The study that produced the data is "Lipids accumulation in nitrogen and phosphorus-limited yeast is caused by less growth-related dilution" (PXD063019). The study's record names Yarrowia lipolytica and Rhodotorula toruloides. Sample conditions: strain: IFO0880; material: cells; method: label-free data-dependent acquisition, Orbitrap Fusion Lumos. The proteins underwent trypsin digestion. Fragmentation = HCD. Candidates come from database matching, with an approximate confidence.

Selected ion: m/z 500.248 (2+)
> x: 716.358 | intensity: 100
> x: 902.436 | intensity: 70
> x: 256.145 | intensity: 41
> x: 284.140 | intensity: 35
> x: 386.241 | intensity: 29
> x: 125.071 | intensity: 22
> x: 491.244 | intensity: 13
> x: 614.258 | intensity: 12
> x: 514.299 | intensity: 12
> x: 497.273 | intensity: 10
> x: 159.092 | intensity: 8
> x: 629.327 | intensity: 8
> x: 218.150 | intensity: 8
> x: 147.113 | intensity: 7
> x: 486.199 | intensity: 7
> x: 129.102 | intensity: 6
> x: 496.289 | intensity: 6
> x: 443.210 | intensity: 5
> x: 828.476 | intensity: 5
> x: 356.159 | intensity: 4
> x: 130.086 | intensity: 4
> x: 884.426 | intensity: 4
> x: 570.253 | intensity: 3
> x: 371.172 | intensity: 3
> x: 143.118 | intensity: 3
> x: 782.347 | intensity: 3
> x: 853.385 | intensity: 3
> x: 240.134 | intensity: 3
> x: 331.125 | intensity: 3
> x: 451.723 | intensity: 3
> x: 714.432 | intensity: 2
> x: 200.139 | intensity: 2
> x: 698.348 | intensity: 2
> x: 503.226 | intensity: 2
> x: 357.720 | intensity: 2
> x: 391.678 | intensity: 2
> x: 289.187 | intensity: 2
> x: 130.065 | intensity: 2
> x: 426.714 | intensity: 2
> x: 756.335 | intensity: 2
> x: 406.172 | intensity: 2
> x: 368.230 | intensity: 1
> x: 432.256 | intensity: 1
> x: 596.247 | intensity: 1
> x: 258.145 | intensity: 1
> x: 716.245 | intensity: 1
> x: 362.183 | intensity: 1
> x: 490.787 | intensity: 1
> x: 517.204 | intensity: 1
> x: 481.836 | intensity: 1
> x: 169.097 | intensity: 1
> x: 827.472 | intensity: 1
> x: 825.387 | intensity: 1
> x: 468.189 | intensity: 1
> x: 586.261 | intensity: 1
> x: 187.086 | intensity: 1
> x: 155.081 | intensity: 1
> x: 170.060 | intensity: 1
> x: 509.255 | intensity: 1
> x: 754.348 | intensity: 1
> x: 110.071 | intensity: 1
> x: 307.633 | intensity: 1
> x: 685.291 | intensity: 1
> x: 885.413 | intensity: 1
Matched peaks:
147.11: y1
218.15: y2
289.19: y3
386.24: y4
514.30: y5
629.33: y6
716.36: y7
902.44: y8
451.72: y8++
284.14: b2
371.17: b3
486.20: b4
614.26: b5
782.35: b7
853.39: b8
129.10: y1-H2O
130.09: y1-NH3
200.14: y2-H2O
368.23: y4-H2O
497.27: y5-NH3
698.35: y7-H2O
884.43: y8-H2O
885.41: y8-NH3
443.21: y8-NH3++
468.19: b4-H2O
596.25: b5-H2O
256.15: a2
586.26: a5
754.35: a7
825.39: a8
491.24: prec-H2O++
169.10: internal PA
240.13: internal PAA
331.13: internal SDQ
517.20: internal WSDQ
159.09: Imm-W
Best match: PWSDQPAAK, 0.99
Elemental formula: C45H66N12O14; Matched intensity: 85%; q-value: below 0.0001; Measured neutral mass: 998.481 Da